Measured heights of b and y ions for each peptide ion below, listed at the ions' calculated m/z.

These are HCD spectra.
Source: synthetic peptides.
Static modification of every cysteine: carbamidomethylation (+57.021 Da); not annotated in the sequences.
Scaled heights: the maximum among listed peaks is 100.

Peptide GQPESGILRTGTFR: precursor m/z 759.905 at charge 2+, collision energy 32
(667.3647 100) "y(12)++"
(554.3171 86) "y(10)++"
(175.1190 46) "y(1)"
(186.0873 30) "b(2)"
(1344.6907 18) "b(13)"
(581.3042 15) "y(5)"
(731.3940 10) "y(13)++"
(1333.7223 9) "y(12)"
(938.5054 4) "b(9)"
(480.2565 3) "y(4)"
(510.8011 3) "y(9)++"
(737.4053 3) "y(6)"

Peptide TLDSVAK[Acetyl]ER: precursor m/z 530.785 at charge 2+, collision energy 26
(846.4316 100) "y(7)"
(545.3042 41) "y(4)"
(215.1390 30) "b(2)"
(731.4046 26) "y(6)"
(330.1660 13) "b(3)"
(644.3726 11) "y(5)"
(474.2671 8) "y(3)"
(417.1980 5) "b(4)"
(304.1616 3) "y(2)"
(175.1190 2) "y(1)"
(516.2664 2) "b(5)"
(959.5156 2) "y(8)"

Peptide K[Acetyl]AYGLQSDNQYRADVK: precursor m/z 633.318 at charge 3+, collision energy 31
(828.9025 100) "y(14)++"
(246.1812 52) "y(2)"
(747.3708 52) "y(13)++"
(242.1499 43) "b(2)"
(864.4210 32) "y(15)++"
(405.2133 20) "b(3)"
(1195.5702 19) "y(10)"
(147.1128 16) "y(1)"
(662.3180 15) "y(11)++"
(718.8600 15) "y(12)++"
(993.5112 9) "y(8)"
(598.2888 8) "y(10)++"
(462.2347 7) "b(4)"
(826.8868 6) "b(14)++"
(1108.5382 6) "y(9)"
(497.2592 5) "y(8)++"
(588.3464 5) "y(5)"
(751.4097 5) "y(6)"
(1323.6288 5) "y(11)"
(575.3188 4) "b(5)"
(879.4683 3) "y(7)"
(361.2082 2) "y(3)"
(432.2453 2) "y(4)"
(703.3774 2) "b(6)"

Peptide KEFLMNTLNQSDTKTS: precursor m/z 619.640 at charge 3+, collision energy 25
(880.4007 100) "y(8)"
(638.2991 80) "y(6)"
(864.4284 78) "b(7)"
(432.7178 50) "b(7)++"
(610.3106 46) "b(10)++"
(977.5125 45) "b(8)"
(551.2672 34) "y(5)"
(649.3378 31) "b(5)"
(766.3577 30) "y(7)"
(763.3807 29) "b(6)"
(440.7040 27) "y(8)++"
(518.2973 26) "b(4)"
(436.2402 22) "y(4)"
(207.0975 20) "y(2)"
(106.0499 19) "y(1)"
(876.4352 16) "b(15)++"
(335.1925 10) "y(3)"
(497.2460 10) "y(9)++"
(546.2813 10) "b(9)++"
(383.6825 9) "y(7)++"
(604.7913 9) "y(11)++"
(653.8267 9) "b(11)++"
(1091.5554 9) "b(9)"
(382.1940 8) "b(6)++"
(761.8640 8) "b(13)++"
(405.2133 7) "b(3)"
(993.4847 7) "y(9)"
(489.2599 6) "b(8)++"
(104.0524 5) "imm. M"
(547.7698 5) "y(10)++"
(670.3115 5) "y(12)++"
(800.3878 5) "y(14)++"
(825.9114 5) "b(14)++"
(319.6532 4) "y(6)++"
(258.1448 3) "b(2)"

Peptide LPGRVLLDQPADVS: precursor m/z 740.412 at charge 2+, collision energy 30
(992.5887 100) "b(9)"
(638.3564 75) "b(12)++"
(864.5302 50) "b(8)"
(488.2351 35) "y(5)"
(496.7980 27) "b(9)++"
(1275.7056 27) "b(12)"
(749.5032 22) "b(7)"
(636.4191 21) "b(6)"
(205.1183 10) "y(2)"
(580.8430 9) "b(11)++"
(1160.6786 9) "b(11)"
(545.3244 8) "b(10)++"
(523.3351 7) "b(5)"
(432.7687 5) "b(8)++"
(211.1441 4) "b(2)"
(424.2667 4) "b(4)"
(616.2937 4) "y(6)"
(687.8906 3) "b(13)++"
(106.0499 2) "y(1)"
(683.8699 2) "y(13)++"
(1269.6797 2) "y(12)"

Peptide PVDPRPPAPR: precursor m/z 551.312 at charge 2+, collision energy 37
(395.7378 100) "y(7)++"
(537.3143 20) "y(5)"
(175.1190 4) "y(1)"
(269.1608 2) "y(5)++"
(312.1554 2) "b(3)"
(197.1284 1) "b(2)"
(440.2616 1) "y(4)"

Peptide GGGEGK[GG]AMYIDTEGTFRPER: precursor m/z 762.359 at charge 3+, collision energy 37
(843.4012 100) "y(14)++"
(807.8827 69) "y(13)++"
(546.7753 52) "y(9)++"
(742.3624 47) "y(12)++"
(175.1190 26) "y(1)"
(604.2888 20) "y(10)++"
(992.9809 20) "y(16)++"
(401.2143 18) "y(3)"
(431.7301 17) "y(7)++"
(660.8307 15) "y(11)++"
(964.4702 12) "y(15)++"
(115.0502 6) "b(2)"
(172.0717 6) "b(3)"
(301.1143 6) "b(4)"
(862.4530 6) "y(7)"
(600.2736 5) "b(6)"
(1092.5432 5) "y(9)"
(358.1357 3) "b(5)"
(496.2514 3) "y(8)++"
(991.4955 3) "y(8)"
(1207.5702 3) "y(10)"

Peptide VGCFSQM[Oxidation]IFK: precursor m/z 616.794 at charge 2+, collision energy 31
(769.3913 100) "y(6)"
(916.4597 81) "y(7)"
(317.1278 65) "b(3)"
(1133.5118 43) "y(9)"
(294.1812 40) "y(2)"
(538.7488 31) "y(8)++"
(147.1128 30) "y(1)"
(554.3007 21) "y(4)"
(157.0972 19) "b(2)"
(682.3593 18) "y(5)"
(1076.4904 16) "y(8)"
(407.2653 14) "y(3)"
(458.7335 7) "y(7)++"
(567.2595 5) "y(9)++"
(939.4063 2) "b(8)"
(385.1993 1) "y(6)++"
(464.1962 1) "b(4)"
(826.3222 1) "b(7)"